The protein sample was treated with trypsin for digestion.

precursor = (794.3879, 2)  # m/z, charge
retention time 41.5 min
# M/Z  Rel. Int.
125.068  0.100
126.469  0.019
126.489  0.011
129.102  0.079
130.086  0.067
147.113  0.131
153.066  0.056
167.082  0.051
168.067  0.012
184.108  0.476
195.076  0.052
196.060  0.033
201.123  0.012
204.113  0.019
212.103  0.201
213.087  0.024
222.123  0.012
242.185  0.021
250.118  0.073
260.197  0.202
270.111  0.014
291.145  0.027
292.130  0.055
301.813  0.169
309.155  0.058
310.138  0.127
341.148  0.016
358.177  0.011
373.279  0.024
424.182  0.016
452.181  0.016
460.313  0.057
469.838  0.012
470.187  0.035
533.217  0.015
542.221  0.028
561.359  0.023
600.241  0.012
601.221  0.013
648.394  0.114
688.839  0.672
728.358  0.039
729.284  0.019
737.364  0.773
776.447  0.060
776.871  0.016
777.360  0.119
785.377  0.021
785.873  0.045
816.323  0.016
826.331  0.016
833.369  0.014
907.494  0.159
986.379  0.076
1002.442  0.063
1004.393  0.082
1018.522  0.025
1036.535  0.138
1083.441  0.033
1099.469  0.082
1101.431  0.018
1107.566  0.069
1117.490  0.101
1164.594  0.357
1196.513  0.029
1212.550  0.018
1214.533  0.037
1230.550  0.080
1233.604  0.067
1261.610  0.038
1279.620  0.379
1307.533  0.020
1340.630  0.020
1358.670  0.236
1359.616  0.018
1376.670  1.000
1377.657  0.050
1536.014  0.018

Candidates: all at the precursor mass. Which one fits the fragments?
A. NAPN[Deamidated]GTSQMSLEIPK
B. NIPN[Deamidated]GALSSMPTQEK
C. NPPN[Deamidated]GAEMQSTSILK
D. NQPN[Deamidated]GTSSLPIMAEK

Chosen: C (NPPN[Deamidated]GAEMQSTSILK).

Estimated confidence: 0.99
Peak annotations: 147.11 y1 | 260.20 y2 | 373.28 y3 | 460.31 y4 | 561.36 y5 | 648.39 y6 | 776.45 y7 | 907.49 y8 | 1036.54 y9 | 1107.57 y10 | 1164.59 y11 | 1279.62 y12 | 1376.67 y13 | 688.84 y13++ | 737.36 y14++ | 212.10 b2 | 309.16 b3 | 424.18 b4 | 129.10 y1-H2O | 130.09 y1-NH3 | 242.19 y2-H2O | 1018.52 y9-H2O | 1261.61 y12-H2O | 1358.67 y13-H2O | 728.36 y14-H2O++ | 195.08 b2-NH3 | 291.15 b3-H2O | 292.13 b3-NH3 | 184.11 a2 | 785.38 parent-H2O++ | 785.87 parent-NH3++ | 201.12 internal SI | 213.09 internal PN[Deamidated] | 310.14 internal PPN[Deamidated] | 341.15 internal PN[Deamidated]GA | 470.19 internal PN[Deamidated]GAE